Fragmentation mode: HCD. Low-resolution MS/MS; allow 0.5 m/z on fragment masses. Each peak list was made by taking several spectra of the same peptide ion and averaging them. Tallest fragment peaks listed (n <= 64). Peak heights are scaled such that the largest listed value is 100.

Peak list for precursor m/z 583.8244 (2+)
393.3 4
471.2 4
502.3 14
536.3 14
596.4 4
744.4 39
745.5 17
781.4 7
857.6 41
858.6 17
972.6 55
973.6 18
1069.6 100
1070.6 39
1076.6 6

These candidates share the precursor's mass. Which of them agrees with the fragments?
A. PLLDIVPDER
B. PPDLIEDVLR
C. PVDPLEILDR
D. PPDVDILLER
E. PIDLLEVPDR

B, namely PPDLIEDVLR. In terms of matched b and y ions, the counts are 1 for A, 6 for B, 1 for C, 3 for D and 1 for E.

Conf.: 99%
Matched peaks:
y4 502.3
y6 744.4
y7 857.6
y8 972.6
y9 1069.6
b5 536.3
y6 M+1 745.5
y7 M+1 858.6
y8 M+1 973.6
y9 M+1 1070.6